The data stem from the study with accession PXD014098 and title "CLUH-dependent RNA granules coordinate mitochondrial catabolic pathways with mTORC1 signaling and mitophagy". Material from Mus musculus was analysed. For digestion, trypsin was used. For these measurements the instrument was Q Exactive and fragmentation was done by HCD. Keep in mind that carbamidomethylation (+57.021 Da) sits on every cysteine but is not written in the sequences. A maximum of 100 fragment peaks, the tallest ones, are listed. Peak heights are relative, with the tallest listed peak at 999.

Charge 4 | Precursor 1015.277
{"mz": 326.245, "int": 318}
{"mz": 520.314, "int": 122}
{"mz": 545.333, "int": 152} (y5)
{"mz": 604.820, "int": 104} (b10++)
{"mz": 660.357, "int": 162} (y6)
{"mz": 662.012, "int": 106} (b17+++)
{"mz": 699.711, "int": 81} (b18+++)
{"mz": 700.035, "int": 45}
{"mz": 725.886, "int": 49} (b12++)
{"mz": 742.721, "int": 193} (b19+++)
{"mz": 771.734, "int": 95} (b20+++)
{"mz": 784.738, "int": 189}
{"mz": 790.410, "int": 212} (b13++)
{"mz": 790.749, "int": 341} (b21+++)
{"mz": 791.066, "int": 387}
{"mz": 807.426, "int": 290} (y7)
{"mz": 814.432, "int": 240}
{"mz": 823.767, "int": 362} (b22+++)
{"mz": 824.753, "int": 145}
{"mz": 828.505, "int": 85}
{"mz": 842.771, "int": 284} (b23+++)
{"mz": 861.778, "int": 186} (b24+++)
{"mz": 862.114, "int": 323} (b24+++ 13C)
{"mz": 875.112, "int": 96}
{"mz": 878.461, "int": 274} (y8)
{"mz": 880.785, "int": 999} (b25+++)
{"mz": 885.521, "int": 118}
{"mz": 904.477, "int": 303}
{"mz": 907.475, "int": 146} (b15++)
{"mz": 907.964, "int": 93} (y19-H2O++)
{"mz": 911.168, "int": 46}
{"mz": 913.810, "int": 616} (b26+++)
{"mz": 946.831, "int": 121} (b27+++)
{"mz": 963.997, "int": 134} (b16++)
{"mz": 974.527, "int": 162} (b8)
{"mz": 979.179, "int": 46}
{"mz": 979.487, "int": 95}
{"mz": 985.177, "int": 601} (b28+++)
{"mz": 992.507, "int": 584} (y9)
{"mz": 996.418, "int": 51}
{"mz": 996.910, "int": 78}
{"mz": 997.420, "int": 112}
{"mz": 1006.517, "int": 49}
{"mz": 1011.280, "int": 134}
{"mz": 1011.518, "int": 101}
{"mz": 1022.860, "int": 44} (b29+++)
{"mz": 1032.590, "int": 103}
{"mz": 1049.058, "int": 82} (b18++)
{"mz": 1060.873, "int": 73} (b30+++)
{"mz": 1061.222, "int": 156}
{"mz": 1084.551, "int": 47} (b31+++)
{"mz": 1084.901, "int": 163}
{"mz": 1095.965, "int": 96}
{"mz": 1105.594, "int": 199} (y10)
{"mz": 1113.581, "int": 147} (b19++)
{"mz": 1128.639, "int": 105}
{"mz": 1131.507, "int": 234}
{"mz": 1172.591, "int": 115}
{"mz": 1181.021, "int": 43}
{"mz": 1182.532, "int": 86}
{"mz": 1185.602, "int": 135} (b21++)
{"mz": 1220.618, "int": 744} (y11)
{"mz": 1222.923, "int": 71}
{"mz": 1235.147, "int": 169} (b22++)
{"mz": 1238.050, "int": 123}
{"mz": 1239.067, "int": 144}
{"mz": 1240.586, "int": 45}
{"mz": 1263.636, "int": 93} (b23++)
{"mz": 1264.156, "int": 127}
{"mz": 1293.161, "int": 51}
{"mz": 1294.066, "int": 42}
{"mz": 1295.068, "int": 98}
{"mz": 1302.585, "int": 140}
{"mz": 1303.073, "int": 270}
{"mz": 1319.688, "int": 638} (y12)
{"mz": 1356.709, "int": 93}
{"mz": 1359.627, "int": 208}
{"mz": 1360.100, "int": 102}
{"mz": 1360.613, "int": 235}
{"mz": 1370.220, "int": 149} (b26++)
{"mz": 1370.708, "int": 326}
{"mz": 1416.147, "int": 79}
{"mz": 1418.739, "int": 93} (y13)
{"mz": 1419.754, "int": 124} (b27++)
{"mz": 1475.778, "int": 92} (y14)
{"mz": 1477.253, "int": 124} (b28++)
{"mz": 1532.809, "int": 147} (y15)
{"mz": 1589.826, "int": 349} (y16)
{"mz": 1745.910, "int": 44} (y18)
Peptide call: MRLVQFQAPHLEEPHLGLESGVGGGVVDLNAFDSTLPK
Confidence: 99%
Also possible: none in contention
Chemical formula: C181H285N49O55S | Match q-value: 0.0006 | Observed mass: 4057.079 Da | Termini: one end was not made by the enzyme | Stretches of unproven order: M1-A8, P9-H10, L11-E12, P14-H15, S34-K38